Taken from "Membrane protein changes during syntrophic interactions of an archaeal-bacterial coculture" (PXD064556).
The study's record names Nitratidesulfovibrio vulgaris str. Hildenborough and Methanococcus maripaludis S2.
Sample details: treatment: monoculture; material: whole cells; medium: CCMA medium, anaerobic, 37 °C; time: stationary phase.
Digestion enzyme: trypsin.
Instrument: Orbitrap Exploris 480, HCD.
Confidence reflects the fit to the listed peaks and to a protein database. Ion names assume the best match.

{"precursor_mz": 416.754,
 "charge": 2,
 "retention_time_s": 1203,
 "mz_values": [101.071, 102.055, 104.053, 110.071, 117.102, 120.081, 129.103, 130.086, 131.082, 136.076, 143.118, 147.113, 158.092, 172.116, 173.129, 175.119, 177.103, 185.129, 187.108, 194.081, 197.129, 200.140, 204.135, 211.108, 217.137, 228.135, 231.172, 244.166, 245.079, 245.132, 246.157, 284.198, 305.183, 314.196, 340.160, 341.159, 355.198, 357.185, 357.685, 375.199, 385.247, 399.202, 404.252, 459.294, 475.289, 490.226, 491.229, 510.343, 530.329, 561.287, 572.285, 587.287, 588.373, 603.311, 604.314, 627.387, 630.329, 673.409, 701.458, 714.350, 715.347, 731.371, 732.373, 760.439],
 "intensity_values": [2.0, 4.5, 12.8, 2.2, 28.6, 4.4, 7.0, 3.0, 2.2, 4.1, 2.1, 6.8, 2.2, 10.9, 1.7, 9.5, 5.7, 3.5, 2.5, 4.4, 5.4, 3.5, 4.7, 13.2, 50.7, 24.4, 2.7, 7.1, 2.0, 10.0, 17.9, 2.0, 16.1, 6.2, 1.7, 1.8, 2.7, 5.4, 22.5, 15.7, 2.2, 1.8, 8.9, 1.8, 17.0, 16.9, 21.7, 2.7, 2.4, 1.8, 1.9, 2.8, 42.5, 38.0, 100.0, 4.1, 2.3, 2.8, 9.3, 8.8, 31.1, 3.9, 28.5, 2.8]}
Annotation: 104.053 = imm M | 129.103 = y1-H2O | 130.086 = y1-NH3 | 147.113 = y1 | 187.108 = y2-NH3 | 204.135 = y2 | 217.137 = a2 | 245.132 = b2 | 284.198 = IAV internal | 305.183 = y3 | 385.247 = IAVT internal | 404.252 = y4 | 475.289 = y5 | 588.373 = y6 | 701.458 = y7
Best match: MIIAVTGK
Assignment confidence: confident, 99%
Chemical formula: C37H69N9O10S
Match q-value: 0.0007
Protein: CobQ/CobB/MinD/ParA nucleotide binding domain-containing protein (MMP0982, Q6LYK9)
Position in protein: 1-8
Precursor neutral mass: 831.493 Da
Residues whose order the peaks leave open: none